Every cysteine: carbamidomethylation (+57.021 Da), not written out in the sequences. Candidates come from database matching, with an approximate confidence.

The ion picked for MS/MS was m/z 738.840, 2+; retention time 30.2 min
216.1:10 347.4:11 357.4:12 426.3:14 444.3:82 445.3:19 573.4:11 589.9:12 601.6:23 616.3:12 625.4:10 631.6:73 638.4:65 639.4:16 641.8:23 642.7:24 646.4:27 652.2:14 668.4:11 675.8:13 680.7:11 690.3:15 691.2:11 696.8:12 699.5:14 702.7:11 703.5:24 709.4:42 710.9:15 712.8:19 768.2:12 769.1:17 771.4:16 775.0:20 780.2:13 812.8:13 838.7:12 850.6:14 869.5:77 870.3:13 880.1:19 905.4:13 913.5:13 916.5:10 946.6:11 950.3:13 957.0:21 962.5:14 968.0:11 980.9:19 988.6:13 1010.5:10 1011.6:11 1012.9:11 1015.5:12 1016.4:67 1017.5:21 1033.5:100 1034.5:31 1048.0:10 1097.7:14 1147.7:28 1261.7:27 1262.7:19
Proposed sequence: SQNMFCAGHPSLK
Reliability: strong
Mods: only the fixed ones; Chemical formula: C62H97N19O19S2; Explained intensity: 52%; Protein match: Complement C1r subcomponent (C1R, P00736); Residues: 634-646; Protein's organism: Homo sapiens; Termini: one end was not made by the enzyme; Order not shown by the fragments: S1-Q2, M4-F5, G8-H9, S11-K13
Labelled peaks:
  216.1 b2
  347.4 y3
  426.3 y4-H2O or y8-H2O++
  444.3 y4
  445.3 y4 13C
  631.6 y11++
  638.4 y6
  639.4 y6 13C
  709.4 y7
  768.2 b6
  869.5 y8
  870.3 y8 13C
  1015.5 b9-H2O
  1016.4 y9 or b9-NH3
  1033.5 b9
  1034.5 b9 13C
  1147.7 y10
  1261.7 y11
  1262.7 y11 13C

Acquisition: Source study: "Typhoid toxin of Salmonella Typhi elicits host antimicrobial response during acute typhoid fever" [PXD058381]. This one is from Homo sapiens. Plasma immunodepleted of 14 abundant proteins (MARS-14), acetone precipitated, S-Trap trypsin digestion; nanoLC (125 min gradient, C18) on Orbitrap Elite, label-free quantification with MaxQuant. Sample conditions: material: blood plasma, immunodepleted of 14 abundant proteins. Digested with trypsin. MS2 spectra: CID, acquired on LTQ Orbitrap Elite. Fragment m/z values are accurate only to about 0.5.